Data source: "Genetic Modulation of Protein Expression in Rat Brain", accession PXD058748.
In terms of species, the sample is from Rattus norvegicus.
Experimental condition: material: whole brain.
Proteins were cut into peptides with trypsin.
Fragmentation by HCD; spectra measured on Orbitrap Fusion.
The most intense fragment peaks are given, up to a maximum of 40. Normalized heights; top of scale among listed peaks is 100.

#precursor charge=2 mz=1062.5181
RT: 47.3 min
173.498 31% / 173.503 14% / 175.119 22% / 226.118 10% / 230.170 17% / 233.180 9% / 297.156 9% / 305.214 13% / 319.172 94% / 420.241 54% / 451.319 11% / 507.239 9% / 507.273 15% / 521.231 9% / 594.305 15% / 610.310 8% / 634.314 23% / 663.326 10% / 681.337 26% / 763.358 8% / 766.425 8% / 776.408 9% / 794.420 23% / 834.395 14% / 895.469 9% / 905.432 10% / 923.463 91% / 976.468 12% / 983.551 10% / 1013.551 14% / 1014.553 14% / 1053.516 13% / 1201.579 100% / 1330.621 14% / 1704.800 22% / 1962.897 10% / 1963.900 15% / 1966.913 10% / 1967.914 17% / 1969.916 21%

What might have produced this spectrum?
[TMTpro]-DSSSLEPQAAAELSDSGR, probability 99%

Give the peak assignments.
[(175.12, "y(1)"), (226.12, "int PQ"), (297.16, "int PQA"), (305.21, "intact tag"), (319.17, "y(3)"), (420.24, "b(1)"), (507.27, "b(2)"), (521.23, "y(5)"), (594.31, "b(3)"), (634.31, "y(6)"), (663.33, "b(4)-H2O"), (681.34, "b(4)"), (763.36, "y(7)"), (766.43, "a(5)"), (776.41, "b(5)-H2O"), (794.42, "b(5)"), (834.40, "y(8)"), (895.47, "a(6)"), (905.43, "y(9)"), (923.46, "b(6)"), (976.47, "y(10)"), (1053.52, "precursor-H2O²⁺"), (1201.58, "y(12)"), (1330.62, "y(13)"), (1704.80, "y(17)")]

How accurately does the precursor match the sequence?
The calculated m/z is 1062.5224, so the error is -4.1 ppm.

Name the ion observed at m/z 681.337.
The peak at m/z 681.337 is b(4): the first 4 residues (DSSS), charge 1+.